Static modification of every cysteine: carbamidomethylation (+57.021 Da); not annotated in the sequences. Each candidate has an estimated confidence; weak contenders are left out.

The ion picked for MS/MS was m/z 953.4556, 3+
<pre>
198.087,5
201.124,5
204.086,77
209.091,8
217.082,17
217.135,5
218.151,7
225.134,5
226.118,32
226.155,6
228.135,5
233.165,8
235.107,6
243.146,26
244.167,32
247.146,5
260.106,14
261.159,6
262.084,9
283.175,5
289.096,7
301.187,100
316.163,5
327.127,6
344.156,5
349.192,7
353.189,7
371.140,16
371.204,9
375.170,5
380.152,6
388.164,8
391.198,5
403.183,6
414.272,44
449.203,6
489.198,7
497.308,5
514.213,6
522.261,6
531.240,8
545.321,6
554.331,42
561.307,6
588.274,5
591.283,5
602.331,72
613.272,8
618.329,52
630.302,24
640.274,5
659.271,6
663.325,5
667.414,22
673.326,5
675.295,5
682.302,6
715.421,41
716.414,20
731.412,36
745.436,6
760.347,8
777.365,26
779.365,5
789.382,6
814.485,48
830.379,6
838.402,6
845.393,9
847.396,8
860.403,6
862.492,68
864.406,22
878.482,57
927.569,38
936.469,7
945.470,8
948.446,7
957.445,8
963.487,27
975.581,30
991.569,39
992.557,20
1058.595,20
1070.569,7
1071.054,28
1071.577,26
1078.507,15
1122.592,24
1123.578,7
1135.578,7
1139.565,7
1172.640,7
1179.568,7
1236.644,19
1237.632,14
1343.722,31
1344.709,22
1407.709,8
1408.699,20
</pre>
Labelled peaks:
244.167,y2
301.187,y3
414.272,y4
561.307,y5
618.329,y6
731.412,y7
878.482,y8
991.569,y9
1122.592,y10
1236.644,y11
1407.709,y13
948.446,y18 2+
243.146,b2
371.204,b3
531.240,b4
630.302,b5
777.365,b6
864.406,b7
963.487,b8
1078.507,b9
1179.568,b10
226.155,y2-H2O
283.175,y3-H2O
497.308,y5-CH4SO
554.331,y6-CH4SO
667.414,y7-CH4SO
814.485,y8-CH4SO
927.569,y9-CH4SO
1343.722,y13-CH4SO
225.134,b2-H2O
226.118,b2-NH3
353.189,b3-H2O
514.213,b4-NH3
613.272,b5-NH3
760.347,b6-NH3
945.470,b8-H2O
682.302,b12-NH3 2+
217.082,internal-DT
233.165,internal-LF-CO
235.107,internal-FS
247.146,internal-VF
260.106,internal-CV
261.159,internal-LF
289.096,internal-QC
375.170,internal-GM[Oxidation]IG
388.164,internal-QCV
403.183,internal-SVDT
449.203,internal-FSVD
Candidate: NKQCVFSVDTSNAGNNMLFIGM[Oxidation]IGPK
Est. probability: 95%
Theoretical neutral mass: 2857.3561 Da | Mass error: -3.9 ppm | Measured neutral mass: 2857.345 Da | Order taken from the database: N1-K2, S11-A13, G14-N15, P25-K26

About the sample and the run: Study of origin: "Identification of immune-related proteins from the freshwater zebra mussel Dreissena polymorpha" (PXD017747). Organism(s): Dreissena polymorpha. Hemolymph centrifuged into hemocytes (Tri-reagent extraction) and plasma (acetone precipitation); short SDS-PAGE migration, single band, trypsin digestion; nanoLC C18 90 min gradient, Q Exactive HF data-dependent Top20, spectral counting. The peptides result from digestion with trypsin. Instrument for these spectra: Q Exactive HF.